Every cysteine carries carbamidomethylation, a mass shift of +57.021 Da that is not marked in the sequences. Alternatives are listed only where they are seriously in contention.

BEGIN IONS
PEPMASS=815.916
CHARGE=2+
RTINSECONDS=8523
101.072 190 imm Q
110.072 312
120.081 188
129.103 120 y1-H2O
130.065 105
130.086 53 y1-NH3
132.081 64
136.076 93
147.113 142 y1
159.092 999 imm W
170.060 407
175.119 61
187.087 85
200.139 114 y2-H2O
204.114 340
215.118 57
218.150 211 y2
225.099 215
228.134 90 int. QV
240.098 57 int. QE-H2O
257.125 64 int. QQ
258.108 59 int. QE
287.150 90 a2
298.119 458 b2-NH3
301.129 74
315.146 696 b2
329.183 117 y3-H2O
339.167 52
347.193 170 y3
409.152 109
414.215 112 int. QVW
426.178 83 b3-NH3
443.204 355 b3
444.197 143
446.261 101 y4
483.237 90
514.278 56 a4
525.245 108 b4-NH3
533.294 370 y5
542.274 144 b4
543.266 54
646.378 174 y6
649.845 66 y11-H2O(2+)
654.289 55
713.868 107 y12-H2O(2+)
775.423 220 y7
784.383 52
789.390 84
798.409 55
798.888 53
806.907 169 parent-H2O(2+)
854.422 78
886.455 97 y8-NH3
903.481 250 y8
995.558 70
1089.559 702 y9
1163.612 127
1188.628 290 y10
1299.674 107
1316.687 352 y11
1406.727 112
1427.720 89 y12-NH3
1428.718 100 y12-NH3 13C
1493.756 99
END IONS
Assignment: WQQVWQEISVEAK, almost certain, 99%
Modifications: none
Molecular formula: C75H111N19O22
Cleavages seen: 11 of 12
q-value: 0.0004
Protein: Katanin p60 ATPase-containing subunit A1 (KATNA1, Q1HGK7)
Residues: 52-64
Species: Gallus gallus
Precursor neutral mass: 1629.817 Da
Residues the ladder does not order: W1-Q2

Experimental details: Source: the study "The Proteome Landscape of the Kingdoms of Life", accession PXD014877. Sample conditions: organism: Gallus gallus; fraction: high-pH fraction 7. The sample was digested using trypsin. Fragmentation was carried out by HCD, with Q Exactive as the instrument.